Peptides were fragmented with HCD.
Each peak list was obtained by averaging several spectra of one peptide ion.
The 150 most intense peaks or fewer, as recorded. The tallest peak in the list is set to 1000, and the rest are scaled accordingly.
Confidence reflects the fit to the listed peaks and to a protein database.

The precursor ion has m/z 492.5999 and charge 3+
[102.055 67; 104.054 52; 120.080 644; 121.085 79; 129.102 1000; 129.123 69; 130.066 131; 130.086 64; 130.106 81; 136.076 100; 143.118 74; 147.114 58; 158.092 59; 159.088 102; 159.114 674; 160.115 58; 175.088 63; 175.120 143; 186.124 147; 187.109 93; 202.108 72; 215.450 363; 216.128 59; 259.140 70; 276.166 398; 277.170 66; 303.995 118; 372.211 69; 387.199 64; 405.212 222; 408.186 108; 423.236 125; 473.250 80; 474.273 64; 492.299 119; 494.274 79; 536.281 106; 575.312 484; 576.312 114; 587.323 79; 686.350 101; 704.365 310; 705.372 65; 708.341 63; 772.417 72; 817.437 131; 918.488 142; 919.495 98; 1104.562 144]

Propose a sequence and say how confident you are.
- SVGKWTLEGIETR - 99%

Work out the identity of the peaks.
175.120 [y1+], 276.166 [y2+], 405.212 [y3+], 575.312 [y5+], 704.365 [y6+], 817.437 [y7+], 918.488 [y8+], 1104.562 [y9+], 187.109 [b2+], 372.211 [b4+], 772.417 [b7+], 536.281 [b10++], 158.092 [y1-NH3+], 259.140 [y2-NH3+], 387.199 [y3-H2O+], 686.350 [y6-H2O+], 159.114 [a2+], 216.128 [a3+], 186.124 [internal GK], 473.250 [internal GKWT], 102.055 [immonium E], 159.088 [immonium W], 160.115 [a2+ 13C], 277.170 [y2+ 13C], 576.312 [y5+ 13C], 705.372 [y6+ 13C], 919.495 [y8+ 13C]

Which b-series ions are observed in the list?
b2, b4, b7 and b10.

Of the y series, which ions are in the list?
y1, y2, y3, y5, y6, y7, y8 and y9.